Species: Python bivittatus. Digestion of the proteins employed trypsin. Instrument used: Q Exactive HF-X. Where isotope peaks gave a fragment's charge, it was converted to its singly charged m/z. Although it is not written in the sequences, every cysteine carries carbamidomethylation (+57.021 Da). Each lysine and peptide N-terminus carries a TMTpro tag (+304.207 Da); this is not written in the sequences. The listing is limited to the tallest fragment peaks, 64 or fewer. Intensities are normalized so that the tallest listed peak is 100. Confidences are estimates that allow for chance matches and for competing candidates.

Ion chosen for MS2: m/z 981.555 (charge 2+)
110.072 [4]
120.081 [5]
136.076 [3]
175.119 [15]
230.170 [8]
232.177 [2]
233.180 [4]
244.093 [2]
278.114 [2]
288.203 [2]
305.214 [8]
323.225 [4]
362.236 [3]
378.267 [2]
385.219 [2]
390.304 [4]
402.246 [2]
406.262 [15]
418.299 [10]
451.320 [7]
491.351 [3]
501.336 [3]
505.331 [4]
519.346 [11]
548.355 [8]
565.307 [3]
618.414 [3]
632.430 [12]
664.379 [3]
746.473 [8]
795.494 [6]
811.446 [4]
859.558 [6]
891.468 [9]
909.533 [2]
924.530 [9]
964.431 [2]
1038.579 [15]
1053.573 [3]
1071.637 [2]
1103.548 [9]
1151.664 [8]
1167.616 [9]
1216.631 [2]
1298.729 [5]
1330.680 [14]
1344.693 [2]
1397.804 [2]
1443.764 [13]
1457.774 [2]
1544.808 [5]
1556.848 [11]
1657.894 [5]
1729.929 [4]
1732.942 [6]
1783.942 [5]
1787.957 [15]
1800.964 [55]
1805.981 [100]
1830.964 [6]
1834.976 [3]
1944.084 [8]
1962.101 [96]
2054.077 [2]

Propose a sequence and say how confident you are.
TILYNELFVYNIR
Estimated probability: 99%

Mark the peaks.
immonium F = 120.081, immonium Y = 136.076, y1 = 175.119, y2 = 288.203, whole tag = 305.214, a1 = 378.267, y3-17 = 385.219, y3 = 402.246, b1 = 406.262, a2 = 491.351, b2-18 = 501.336, b2 = 519.346, y4 = 565.307, b3 = 632.430, y5 = 664.379, b4 = 795.494, y6 = 811.446, b5 = 909.533, y7 = 924.530, b6 = 1038.579, y8 = 1053.573, b7 = 1151.664, y9 = 1167.616, b8 = 1298.729, y10 = 1330.680, b9 = 1397.804, y11 = 1443.764, y12 = 1556.848, b11-17 = 1657.894, parent = 1962.101